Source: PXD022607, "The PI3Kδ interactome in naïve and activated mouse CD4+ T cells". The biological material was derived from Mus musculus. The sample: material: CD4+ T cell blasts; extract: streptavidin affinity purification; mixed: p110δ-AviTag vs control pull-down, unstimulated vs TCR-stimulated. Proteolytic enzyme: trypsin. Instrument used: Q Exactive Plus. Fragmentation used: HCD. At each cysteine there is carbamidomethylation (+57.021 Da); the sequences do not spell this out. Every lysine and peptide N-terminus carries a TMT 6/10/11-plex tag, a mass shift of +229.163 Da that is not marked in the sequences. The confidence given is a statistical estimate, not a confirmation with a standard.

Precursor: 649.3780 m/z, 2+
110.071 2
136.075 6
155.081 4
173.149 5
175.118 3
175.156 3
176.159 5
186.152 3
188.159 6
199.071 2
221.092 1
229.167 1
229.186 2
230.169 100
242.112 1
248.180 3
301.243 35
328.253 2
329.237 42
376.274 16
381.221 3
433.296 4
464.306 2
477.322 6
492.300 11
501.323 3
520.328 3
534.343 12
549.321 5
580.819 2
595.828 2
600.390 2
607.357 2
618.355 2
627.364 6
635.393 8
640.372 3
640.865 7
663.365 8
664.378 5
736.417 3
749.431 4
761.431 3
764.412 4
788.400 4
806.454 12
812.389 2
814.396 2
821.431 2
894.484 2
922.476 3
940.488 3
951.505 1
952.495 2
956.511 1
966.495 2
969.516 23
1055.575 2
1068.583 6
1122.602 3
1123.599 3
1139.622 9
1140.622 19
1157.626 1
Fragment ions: 376.274: y1 +K; 477.322: y2 +T; 534.343: y3 +G; 635.393: y4 +T; 749.431: y5 +N; 806.454: y6 +G; 969.516: y7 +Y; 329.237: b1 +V; 492.300: b2 +Y; 549.321: b3 +G; 663.365: b4 +N; 764.412: b5 +T; 821.431: b6 +G; 922.476: b7 +T; 951.505: y7-H2O; 952.495: y7-NH3; 301.243: a1; 464.306: a2; 736.417: a5; 894.484: a7; 640.372: prec-H2O^2; 640.865: prec-NH3^2; 221.092: int(YG); 136.075: immonium Y; 230.169: cleaved tag
Proposed peptide: VYGNTGTK (prob. 99%)
Chemical formula: C52[13C]8H98N12[15N]2O17; Calculated mass: 1296.7443 Da; Precursor error: -2.2 ppm; Explained intensity: 70%; Bond coverage: 7 of 7; Protein: Pre-mRNA 3'-end-processing factor FIP1 (Fip1l1, Q9D824); Species: Mus musculus